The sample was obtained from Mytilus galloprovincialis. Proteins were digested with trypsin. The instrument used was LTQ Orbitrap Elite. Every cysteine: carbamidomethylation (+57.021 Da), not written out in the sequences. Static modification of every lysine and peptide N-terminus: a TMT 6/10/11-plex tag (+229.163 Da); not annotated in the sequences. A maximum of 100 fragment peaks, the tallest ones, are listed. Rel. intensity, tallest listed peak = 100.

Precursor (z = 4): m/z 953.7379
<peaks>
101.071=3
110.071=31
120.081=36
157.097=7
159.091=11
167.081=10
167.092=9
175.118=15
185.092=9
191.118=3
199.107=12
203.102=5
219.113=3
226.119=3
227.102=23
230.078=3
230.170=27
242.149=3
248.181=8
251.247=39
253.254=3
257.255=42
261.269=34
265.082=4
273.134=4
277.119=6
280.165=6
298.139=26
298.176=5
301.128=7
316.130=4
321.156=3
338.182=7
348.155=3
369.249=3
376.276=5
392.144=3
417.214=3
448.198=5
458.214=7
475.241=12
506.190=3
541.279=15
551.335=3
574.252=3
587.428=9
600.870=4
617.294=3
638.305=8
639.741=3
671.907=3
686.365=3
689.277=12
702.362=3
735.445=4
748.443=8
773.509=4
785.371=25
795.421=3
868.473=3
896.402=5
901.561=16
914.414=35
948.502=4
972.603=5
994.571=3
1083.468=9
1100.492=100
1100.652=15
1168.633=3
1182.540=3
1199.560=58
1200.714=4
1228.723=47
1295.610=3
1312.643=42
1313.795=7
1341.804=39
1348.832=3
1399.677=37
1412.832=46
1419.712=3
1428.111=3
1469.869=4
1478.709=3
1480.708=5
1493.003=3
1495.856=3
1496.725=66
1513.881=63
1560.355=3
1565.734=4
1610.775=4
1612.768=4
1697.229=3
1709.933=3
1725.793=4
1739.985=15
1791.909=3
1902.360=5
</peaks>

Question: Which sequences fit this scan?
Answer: KWQAQQLATPEAFEDNPSLVWEFYHYR [high, 99%]

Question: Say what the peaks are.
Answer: 175.118: y1, 338.182: y2, 475.241: y3, 638.305: y4, 785.371: y5, 914.414: y6, 1100.492: y7, 1199.560: y8, 1312.643: y9, 1399.677: y10, 1496.725: y11, 1610.775: y12, 1725.793: y13, 587.428: b1, 773.509: b2, 901.561: b3, 972.603: b4, 1100.652: b5, 1228.723: b6, 1341.804: b7, 1412.832: b8, 1513.881: b9, 1739.985: b11, 321.156: y2-NH3, 458.214: y3-NH3, 896.402: y6-H2O, 1083.468: y7-NH3, 1182.540: y8-NH3, 1295.610: y9-NH3, 1478.709: y11-H2O, 1495.856: b9-H2O, 748.443: b9-H2O²⁺, 157.097: int. PS-CO, 167.081: int. PS-H2O, 185.092: int. PS, 191.118: int. AF-CO, 199.107: int. TP, 219.113: int. AF, 227.102: int. PE, 230.078: int. DN, 242.149: int. QL, 273.134: int. YH-CO, 277.119: int. FE, 280.165: int. PSL-H2O, 298.139: int. PEA, 298.176: int. PSL, 301.128: int. YH, 316.130: int. WE, 348.155: int. EAF, 392.144: int. FED, 448.198: int. FYH, 506.190: int. FEDN, 574.252: int. PEAFE, 689.277: int. PEAFED, 101.071: imm. Q, 110.071: imm. H, 120.081: imm. F, 159.091: imm. W, 230.170: intact tag

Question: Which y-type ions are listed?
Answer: y1, y2, y3, y4, y5, y6, y7, y8, y9, y10, y11, y12 and y13.

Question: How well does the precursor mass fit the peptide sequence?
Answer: Theoretical m/z 953.7373; mass error +0.6 ppm.

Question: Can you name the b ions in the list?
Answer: b1, b2, b3, b4, b5, b6, b7, b8, b9 and b11.

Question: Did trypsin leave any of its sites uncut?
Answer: 1 missed: after K1.